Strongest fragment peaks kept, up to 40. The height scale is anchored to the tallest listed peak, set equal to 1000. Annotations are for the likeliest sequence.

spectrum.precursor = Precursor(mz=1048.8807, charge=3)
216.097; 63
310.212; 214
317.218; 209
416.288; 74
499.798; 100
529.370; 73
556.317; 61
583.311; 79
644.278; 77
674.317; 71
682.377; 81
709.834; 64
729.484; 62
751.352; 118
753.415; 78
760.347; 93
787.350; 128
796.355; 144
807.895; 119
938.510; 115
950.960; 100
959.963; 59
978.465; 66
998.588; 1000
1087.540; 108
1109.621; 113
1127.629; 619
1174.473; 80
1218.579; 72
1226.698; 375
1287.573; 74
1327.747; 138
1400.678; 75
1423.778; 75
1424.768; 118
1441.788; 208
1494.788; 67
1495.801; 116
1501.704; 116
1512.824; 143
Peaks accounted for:
  317.218 y(3)
  416.288 y(4)
  529.370 y(5)
  729.484 y(7)
  998.588 y(10)
  499.798 y(10)++
  1127.629 y(11)
  1226.698 y(12)
  1327.747 y(13)
  1441.788 y(14)
  1512.824 y(15)
  556.317 b(5)
  1087.540 b(12)
  1218.579 b(13)
  1109.621 y(11)-H2O
  1423.778 y(14)-H2O
  1424.768 y(14)-NH3
  1495.801 y(15)-NH3
  310.212 b(3)-H2O
  1501.704 b(16)-H2O
  216.097 int NT
  583.311 int PGDTVL
ID: LTLPMSGTGSAAMEATLANTVEPGDTVLVAVK
Match confidence: 90%
Mods: none
Molecular formula: C135H230N34O47S2
Monoisotopic mass: 3143.6094 Da
Share of listed intensity explained: 72%
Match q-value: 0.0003

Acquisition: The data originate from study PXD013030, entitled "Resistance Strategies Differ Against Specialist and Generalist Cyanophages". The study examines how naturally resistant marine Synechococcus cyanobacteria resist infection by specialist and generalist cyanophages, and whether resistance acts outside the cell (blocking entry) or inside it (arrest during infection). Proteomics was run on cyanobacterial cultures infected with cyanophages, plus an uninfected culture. Sample conditions: organism: Synechococcus; treatment: uninfected. Digestion of the proteins employed trypsin. Mass spectrometer Q Exactive, fragmentation HCD.